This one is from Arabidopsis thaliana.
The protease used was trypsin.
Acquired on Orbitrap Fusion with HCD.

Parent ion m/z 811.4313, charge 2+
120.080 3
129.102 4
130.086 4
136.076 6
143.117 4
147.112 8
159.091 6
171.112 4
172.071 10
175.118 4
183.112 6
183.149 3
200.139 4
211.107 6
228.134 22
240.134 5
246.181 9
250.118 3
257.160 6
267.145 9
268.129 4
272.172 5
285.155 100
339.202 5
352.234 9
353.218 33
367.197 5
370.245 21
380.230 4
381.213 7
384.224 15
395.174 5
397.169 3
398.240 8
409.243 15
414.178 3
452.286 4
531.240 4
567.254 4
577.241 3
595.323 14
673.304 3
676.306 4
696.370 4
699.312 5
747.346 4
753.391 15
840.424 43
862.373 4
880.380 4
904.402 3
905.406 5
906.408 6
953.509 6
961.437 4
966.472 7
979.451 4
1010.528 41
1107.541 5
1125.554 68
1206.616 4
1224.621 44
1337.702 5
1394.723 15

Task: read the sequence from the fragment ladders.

The precursor at m/z 811.4313, charge 2+, has a neutral mass of 1620.848 Da.

Beginning at water plus a proton (19.018), read the y ions from the C-terminus:
y1 147.112: +128.094 = K
y2 246.181: +99.069 = V
y3 409.243: +163.062 = Y
y4 595.323: +186.080 = W
y5 696.370: +101.047 = T
y6 753.391: +57.021 = G
y7 840.424: +87.033 = S
y8 953.509: +113.085 = L/I
y9 1010.528: +57.019 = G
y10 1125.554: +115.026 = D
y11 1224.621: +99.067 = V
y12 1337.702: +113.081 = L/I
y13 1394.723: +57.021 = G
The whole peptide (MH+) lies 227.13 above the last y ion, matching a gap that fits A + R, or L/I + N, or Q + V (order open)

b series, N-terminal residue first, counted from a proton (1.007):
b2 228.134: +227.127 = a gap that fits A + R, or L/I + N, or Q + V (order open)
b3 285.155: +57.021 = G
b4 398.240: +113.085 = L/I

Reading, N- to C-terminus: [227.127]GLVDGLSGTWYVK (unresolved stretches are given as masses). I and L are not distinguished.

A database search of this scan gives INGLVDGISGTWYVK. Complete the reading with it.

The gap of 227.127 is IN, calculated 227.127.
Calculated mass 1620.851 Da; observed 1620.848 Da.

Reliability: firm
What each peak is:
y1-H2O	129.102
y1-NH3	130.086
immonium Y	136.076
int. GL-CO	143.117
y1	147.112
immonium W	159.091
int. GL	171.112
int. NG	172.071
a2	200.139
b2-NH3	211.107
b2	228.134
y2	246.181
a3	257.160
b3-H2O	267.145
b3-NH3	268.129
b3	285.155
a4	370.245
b4-H2O	380.230
b4-NH3	381.213
int. NGLV	384.224
b4	398.240
y3	409.243
y4	595.323
y5	696.370
y6	753.391
y7	840.424
y8	953.509
y9	1010.528
y10-H2O	1107.541
y10	1125.554
y11-H2O	1206.616
y11	1224.621
y12	1337.702
y13	1394.723